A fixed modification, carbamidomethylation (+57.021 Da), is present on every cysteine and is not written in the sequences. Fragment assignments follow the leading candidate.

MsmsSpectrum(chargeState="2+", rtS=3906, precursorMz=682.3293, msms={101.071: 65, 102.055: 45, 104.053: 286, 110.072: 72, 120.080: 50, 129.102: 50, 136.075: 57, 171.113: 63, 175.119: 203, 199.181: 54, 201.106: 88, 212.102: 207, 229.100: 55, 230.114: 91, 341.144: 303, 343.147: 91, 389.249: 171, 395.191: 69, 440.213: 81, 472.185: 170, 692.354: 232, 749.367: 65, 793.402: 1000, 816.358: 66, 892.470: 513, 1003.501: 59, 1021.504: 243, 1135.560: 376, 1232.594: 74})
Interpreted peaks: 175.119 [y1 +R]; 389.249 [y3 +TI]; 692.354 [y6 +STD]; 793.402 [y7 +T]; 892.470 [y8 +V]; 1021.504 [y9 +E]; 1135.560 [y10 +N]; 229.100 [b2 +MP]; 472.185 [b4 +NE]; 1003.501 [y9-H2O]; 201.106 [a2]; 212.102 [PN internal]; 341.144 [PNE internal]; 440.213 [PNEV internal]; 102.055 [Imm-E]; 104.053 [Imm-M]
Candidate peptides:
- MPNEVTSTDTIR: 99%
Elemental formula: C55H94N16O22S; Share of listed intensity explained: 82%; Cleavages seen: 7 of 11; Stretches of unproven order: M1-P2, S7-D9, T10-I11

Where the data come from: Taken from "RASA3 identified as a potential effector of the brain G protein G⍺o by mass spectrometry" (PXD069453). Sample source (organism): Mus musculus. Sample details: material: whole brain lysate immunoprecipitate; treatment: control IgG IP; extract: gel plug in-gel tryptic digest. Peptides were generated by digestion with trypsin. MS instrument: Q Exactive Plus.